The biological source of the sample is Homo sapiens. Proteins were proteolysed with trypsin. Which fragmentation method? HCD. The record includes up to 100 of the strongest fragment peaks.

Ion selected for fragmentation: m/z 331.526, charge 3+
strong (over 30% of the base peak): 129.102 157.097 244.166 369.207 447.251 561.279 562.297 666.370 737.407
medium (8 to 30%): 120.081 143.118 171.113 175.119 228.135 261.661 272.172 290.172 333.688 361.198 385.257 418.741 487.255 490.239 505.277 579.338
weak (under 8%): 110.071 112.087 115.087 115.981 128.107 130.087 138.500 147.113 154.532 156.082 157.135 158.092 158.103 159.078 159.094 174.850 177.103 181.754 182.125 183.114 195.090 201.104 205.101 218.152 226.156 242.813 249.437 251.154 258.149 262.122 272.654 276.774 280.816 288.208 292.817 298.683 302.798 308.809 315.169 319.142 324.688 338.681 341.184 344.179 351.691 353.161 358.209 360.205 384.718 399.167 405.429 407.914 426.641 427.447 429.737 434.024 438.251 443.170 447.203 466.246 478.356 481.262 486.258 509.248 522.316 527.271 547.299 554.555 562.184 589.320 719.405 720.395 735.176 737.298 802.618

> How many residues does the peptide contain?
It contains 10 residues.

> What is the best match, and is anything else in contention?
VGVASGHLPR (99%)

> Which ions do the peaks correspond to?
y1 at 175.119; y2 at 272.172; y3 at 385.257; y4 at 522.316; y4^2+ at 261.661; y5 at 579.338; y5^2+ at 290.172; y6 at 666.370; y6^2+ at 333.688; y7 at 737.407; y7^2+ at 369.207; y8^2+ at 418.741; y9^2+ at 447.251; b2 at 157.097; y1-17 at 158.092; y7-18^2+ at 360.205; y9-18^2+ at 438.251; a2 at 129.102; int VA-28 at 143.118; int AS at 159.078; int VA at 171.113; int GH at 195.090; int GVA at 228.135; int GVAS at 315.169; imm. H at 110.071; imm. R-17 at 112.087; b2 iso1 at 158.103

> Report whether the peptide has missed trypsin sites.
The peptide contains none.

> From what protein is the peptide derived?
B box and SPRY domain-containing protein (BSPRY, Q5W0U4), residues 300 to 309.

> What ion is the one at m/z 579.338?
It is y5 at m/z 579.338: the last 5 residues (GHLPR), charge 1+.

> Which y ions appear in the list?
y1, y2, y3, y4, y5, y6, y7, y8 and y9.